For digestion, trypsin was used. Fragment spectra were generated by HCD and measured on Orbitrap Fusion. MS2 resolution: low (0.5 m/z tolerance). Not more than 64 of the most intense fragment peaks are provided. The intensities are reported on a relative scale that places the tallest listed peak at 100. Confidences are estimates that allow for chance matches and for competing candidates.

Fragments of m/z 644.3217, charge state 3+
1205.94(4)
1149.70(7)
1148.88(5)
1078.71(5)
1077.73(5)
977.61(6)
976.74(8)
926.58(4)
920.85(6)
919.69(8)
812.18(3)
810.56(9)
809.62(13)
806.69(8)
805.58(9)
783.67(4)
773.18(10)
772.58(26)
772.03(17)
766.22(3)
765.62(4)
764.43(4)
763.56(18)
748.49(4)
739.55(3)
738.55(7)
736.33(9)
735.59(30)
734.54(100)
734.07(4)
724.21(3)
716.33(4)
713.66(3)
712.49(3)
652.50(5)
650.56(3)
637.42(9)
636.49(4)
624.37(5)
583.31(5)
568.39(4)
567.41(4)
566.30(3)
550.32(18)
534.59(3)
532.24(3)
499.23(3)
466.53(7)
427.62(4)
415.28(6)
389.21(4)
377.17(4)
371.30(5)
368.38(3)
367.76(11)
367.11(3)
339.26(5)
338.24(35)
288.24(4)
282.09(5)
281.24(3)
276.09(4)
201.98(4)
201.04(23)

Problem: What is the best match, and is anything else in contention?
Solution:
1. TVSTPPSIATGNAPSPDYR (confidence 0.99)

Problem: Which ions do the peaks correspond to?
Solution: 288.24 b3 | 338.24 y2 | 367.76 y6^2 | 371.30 b4-H2O | 550.32 y4 | 637.42 y5 | 652.50 b7-H2O | 734.54 y6 | 735.59 y6+i | 772.03 y15^2 | 783.67 b8 | 805.58 y7 | 919.69 y8 | 920.85 y8+i | 976.74 y9 | 977.61 y9+i | 1077.73 y10 | 1148.88 y11

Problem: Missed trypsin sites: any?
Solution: No, none.

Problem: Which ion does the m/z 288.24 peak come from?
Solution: The ion b3 gives the peak at m/z 288.24; it corresponds to the first 3 residues (TVS), charge 1+.

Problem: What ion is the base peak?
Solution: At m/z 734.54: y6, corresponding to the last 6 residues (PSPDYR), charge 1+.

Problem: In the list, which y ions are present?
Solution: y2, y4, y5, y6, y7, y8, y9, y10, y11 and y15.